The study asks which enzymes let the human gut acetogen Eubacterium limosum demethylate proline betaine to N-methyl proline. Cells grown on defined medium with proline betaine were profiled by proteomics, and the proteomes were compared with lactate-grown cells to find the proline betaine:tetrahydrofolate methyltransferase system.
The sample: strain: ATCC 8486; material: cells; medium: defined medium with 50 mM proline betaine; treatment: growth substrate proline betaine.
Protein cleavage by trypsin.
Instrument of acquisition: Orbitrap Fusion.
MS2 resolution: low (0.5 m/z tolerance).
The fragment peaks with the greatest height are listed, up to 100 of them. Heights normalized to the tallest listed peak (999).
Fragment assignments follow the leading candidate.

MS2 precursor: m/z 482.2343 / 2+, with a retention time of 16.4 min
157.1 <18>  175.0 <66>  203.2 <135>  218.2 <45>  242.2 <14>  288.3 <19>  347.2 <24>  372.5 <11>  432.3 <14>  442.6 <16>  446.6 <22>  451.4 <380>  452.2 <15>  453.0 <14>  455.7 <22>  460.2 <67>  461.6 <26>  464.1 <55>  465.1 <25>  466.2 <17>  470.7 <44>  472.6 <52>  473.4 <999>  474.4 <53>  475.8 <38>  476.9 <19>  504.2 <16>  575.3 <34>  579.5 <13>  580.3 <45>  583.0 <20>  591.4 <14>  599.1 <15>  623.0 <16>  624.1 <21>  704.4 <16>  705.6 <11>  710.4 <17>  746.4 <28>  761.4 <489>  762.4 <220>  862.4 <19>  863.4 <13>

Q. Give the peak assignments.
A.
| m/z | ion |
|---|---|
| 218.2 | y2+ +AK |
| 347.2 | y3+ +E |
| 460.2 | y4+ +I |
| 575.3 | y5+ +D |
| 761.4 | y7+ +GE |
| 203.2 | b2+ +TT |
| 504.2 | b5+ +GED |
| 746.4 | b7+ +IE |
| 175.0 | a2+ |
| 473.4 | precursor-H2O++ |
| 762.4 | y7+ isotope |

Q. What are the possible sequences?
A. TTGEDIEAK
How sure: 0.99

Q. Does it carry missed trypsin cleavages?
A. Missed sites: 0.